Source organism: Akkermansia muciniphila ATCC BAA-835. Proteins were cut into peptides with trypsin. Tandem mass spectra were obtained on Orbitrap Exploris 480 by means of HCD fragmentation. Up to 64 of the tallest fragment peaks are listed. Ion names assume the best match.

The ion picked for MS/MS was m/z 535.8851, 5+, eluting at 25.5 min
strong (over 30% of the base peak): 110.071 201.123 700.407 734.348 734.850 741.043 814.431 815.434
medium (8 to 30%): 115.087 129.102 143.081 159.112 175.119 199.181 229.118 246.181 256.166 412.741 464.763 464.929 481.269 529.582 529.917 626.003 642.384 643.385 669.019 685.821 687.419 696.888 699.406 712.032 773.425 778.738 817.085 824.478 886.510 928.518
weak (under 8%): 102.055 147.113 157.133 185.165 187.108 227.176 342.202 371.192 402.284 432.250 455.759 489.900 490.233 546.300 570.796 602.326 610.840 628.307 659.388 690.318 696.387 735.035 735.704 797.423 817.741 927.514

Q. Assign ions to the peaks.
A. 175.12 (y1 +R), 402.28 (y3 +KV), 687.42 (y6 +GLD), 824.48 (y7 +H), 412.74 (y7^2), 481.27 (y8^2 +H), 610.84 (y10^2 +MK), 602.33 (y15^3), 626.00 (y16^3 +A), 669.02 (y17^3 +E), 712.03 (y18^3 +E), 741.04 (y19^3 +S), 778.74 (y20^3 +L), 817.09 (y21^3 +D), 227.18 (b2 +II), 342.20 (b3 +D), 199.18 (a2), 102.06 (imm E), 110.07 (imm H)

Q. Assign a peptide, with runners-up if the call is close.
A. IIDLSEEAAERLDMKHHGLDKVR
Match confidence: secure
Not ruled out: none
Apparently also in the isolation window: AAIDGPLADVK, charge 2, m/z 535.30; its peaks: 143.08 (b2), 147.11 (y1), 246.18 (y2), 256.17 (b3), 371.19 (b4), 642.38 (y6), 699.41 (y7), 814.43 (y8), 927.51 (y9)